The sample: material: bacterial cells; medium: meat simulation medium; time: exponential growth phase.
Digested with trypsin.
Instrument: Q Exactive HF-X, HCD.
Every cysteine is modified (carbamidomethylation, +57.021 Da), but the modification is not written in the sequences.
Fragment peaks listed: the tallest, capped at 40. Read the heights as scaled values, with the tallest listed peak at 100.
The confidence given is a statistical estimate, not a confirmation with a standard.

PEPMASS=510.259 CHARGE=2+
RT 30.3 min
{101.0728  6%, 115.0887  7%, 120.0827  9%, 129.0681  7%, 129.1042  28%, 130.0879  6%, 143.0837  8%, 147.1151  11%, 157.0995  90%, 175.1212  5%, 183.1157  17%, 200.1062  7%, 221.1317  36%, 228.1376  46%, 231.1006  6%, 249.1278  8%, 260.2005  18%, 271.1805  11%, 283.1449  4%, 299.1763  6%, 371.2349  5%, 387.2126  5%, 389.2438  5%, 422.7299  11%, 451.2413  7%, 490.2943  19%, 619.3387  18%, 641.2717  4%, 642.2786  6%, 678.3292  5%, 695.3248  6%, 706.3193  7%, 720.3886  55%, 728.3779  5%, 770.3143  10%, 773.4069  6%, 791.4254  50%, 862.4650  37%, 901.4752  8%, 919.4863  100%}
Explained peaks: {"y1 +R": 175.1212, "y5": 678.3292, "b3 +GGI": 228.1376, "y2-NH3": 271.1805}
Putative peptide: GGINENM(ox)IR, probability 90%
Calculated monoisotopic mass: 1018.4866 Da; Backbone bonds with an ion: 3 of 8; Species: Brochothrix thermosphacta